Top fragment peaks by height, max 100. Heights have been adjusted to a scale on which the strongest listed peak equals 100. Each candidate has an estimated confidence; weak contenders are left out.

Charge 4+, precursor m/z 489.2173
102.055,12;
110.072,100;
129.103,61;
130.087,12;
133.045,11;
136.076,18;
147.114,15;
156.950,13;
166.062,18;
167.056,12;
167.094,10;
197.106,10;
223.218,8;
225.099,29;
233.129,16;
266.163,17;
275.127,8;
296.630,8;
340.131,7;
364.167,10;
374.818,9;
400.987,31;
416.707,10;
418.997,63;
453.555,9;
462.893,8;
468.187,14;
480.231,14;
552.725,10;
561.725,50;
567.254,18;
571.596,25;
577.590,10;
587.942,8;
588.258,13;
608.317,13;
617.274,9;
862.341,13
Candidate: SHDGAVHKPYNC[+57.0215]SHC[+57.0215]GK - confident
Mods: carbamidomethylation on C12 and carbamidomethylation on C15
Formula: C80H120N28O26S2
Monoisotopic mass: 1952.8370 Da
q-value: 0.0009
Organism: Homo sapiens
Observed mass: 1952.840 Da
Order not fixed by the main ion series: S1-H2, G4-A5, H7-K8, P9-Y10, N11-C12, S13-H14, C15-G16
Explained peaks: 110.072 H immonium, 129.103 y1-H2O+, 130.087 y1-NH3+, 133.045 C(cam) immonium, 136.076 Y immonium, 147.114 y1+, 197.106 a2+, 225.099 b2+, 266.163 HK internal, 275.127 b6-H2O++, 340.131 b3+, 364.167 y3+, 374.818 y9+++, 416.707 b8++, 468.187 b5+, 552.725 y9-H2O++, 561.725 y9++, 567.254 b6+, 588.258 y5+, 617.274 y10-NH3++, 862.341 y7+

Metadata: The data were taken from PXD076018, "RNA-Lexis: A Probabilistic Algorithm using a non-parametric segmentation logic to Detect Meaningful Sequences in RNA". Sample species: Homo sapiens. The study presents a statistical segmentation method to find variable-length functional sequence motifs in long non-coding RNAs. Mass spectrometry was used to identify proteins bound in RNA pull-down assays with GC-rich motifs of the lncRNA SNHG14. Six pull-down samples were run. The proteins underwent trypsin digestion. Spectra were acquired on Orbitrap Exploris 480. The peak lists were processed by MaxQuant, which moves fragments of known charge to their 1+ m/z.